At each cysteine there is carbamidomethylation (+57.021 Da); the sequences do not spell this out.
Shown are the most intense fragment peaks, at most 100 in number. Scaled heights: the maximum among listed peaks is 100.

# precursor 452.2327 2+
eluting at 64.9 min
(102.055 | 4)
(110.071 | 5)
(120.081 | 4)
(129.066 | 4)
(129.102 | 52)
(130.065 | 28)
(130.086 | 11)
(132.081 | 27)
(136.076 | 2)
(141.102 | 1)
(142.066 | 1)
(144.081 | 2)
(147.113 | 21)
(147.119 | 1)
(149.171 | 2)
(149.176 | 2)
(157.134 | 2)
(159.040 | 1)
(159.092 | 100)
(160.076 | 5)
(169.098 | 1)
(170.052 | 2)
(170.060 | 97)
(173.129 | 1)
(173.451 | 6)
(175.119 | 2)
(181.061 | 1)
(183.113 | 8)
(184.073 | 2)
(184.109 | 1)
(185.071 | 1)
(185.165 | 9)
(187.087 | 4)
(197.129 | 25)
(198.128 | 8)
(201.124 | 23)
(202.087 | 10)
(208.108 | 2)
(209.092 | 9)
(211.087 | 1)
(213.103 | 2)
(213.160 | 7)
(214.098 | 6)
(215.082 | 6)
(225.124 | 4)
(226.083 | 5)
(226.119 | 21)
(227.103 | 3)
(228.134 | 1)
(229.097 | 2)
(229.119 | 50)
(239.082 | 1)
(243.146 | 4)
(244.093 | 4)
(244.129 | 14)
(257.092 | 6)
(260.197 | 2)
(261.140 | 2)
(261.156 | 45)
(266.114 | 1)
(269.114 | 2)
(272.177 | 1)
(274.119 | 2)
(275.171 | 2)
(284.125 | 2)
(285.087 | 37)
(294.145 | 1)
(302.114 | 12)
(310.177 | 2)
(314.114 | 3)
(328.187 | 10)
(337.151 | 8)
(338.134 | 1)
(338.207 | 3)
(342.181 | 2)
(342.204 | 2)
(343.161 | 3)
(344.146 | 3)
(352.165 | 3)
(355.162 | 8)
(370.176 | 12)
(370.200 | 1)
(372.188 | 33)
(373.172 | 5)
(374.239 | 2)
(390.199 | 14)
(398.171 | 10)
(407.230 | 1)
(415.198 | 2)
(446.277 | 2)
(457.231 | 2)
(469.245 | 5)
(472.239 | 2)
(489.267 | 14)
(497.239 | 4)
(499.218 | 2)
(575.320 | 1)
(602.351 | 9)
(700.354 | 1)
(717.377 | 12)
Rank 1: WDLVENK
Estimated confidence: 0.99
PTMs: none | Formula: C41H62N10O13 | Calculated monoisotopic mass: 902.4498 Da | Backbone bonds with an ion: 6 of 6 | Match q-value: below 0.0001 | Protein: GTPase Der (der, Q8RGV7) | Residues: 297-303 | Organism: Fusobacterium nucleatum | Order not shown by the fragments: none
Ion assignments: E immonium = 102.06, y1-H2O = 129.10, y1-NH3 = 130.09, y1 = 147.11, W immonium = 159.09, y2-H2O = 243.15, y2-NH3 = 244.13, y2 = 261.16, a2 = 274.12, b2 = 302.11, int DLV = 328.19, int LVE = 342.20, int VEN = 343.16, y3-H2O = 372.19, y3-NH3 = 373.17, y3 = 390.20, b3 = 415.20, int DLVE = 457.23, y4-NH3 = 472.24, y4 = 489.27, y5 = 602.35, y6-NH3 = 700.35, y6 = 717.38

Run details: Sample origin: Fusobacterium nucleatum subsp. nucleatum ATCC 23726. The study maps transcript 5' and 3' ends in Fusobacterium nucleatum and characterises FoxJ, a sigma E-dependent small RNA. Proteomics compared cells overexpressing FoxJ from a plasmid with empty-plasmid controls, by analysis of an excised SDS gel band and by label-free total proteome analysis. Conditions of this sample: strain: ATCC 23726; material: cells; genome: NZ_CP028109.1. Cleaved with trypsin. Tandem mass spectra were obtained on Orbitrap Fusion by means of HCD fragmentation.